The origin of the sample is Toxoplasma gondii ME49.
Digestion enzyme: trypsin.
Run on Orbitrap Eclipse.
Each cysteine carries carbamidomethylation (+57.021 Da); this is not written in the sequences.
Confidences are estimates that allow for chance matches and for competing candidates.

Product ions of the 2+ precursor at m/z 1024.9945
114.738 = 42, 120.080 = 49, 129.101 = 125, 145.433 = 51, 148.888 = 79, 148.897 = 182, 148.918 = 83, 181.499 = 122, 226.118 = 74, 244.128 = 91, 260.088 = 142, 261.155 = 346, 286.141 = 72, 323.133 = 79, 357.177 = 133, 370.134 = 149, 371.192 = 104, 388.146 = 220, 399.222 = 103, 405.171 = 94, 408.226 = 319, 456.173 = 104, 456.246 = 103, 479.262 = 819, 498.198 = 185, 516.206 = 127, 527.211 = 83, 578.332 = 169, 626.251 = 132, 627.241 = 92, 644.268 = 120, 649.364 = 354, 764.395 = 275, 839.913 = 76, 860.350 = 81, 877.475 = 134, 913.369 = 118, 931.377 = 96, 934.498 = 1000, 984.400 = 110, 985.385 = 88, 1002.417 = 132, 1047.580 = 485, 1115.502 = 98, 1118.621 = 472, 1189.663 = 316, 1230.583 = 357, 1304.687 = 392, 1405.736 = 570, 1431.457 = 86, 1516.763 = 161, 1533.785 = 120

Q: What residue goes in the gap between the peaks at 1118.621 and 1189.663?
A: Between the peaks lies a gap of 71.042, matching alanine (A), for which the residue mass is 71.037.

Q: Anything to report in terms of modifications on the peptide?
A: None to report.

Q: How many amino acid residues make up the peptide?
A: 21 amino acid residues.

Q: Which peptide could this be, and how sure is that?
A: AGSGDQQTDAAIGLDAVAFNK
P(correct): 0.99

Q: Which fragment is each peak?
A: 934.50 is y9 | 479.26 is y4 | 1405.74 is y14 | 1047.58 is y10 | 1118.62 is y11 | 1304.69 is y13 | 649.36 is y6 | 261.16 is y2 | 408.23 is y3 | 1189.66 is y12 | 764.40 is y7 | 388.15 is b5 | 498.20 is b6-H2O | 578.33 is y5 | 1516.76 is y15-NH3 | 370.13 is b5-H2O | 260.09 is internal SGD | 877.48 is y8 | 357.18 is internal GLDA | 626.25 is b7-H2O | 1002.42 is b11 | 516.21 is b6 | 129.10 is y1-H2O | 1533.79 is y15 | 644.27 is b7 | 913.37 is b10-H2O | 984.40 is b11-H2O | 371.19 is internal DAAI | 399.22 is internal IGLD | 1115.50 is b12 | 931.38 is b10 | 627.24 is b7-NH3 | 244.13 is y2-NH3 | 985.39 is b11-NH3 | 860.35 is b9 | 286.14 is internal GLD | 120.08 is imm(F)

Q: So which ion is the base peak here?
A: Identity of m/z 934.498: y9 - the last 9 residues (GLDAVAFNK), charge 1+.

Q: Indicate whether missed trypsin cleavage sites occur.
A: It has none.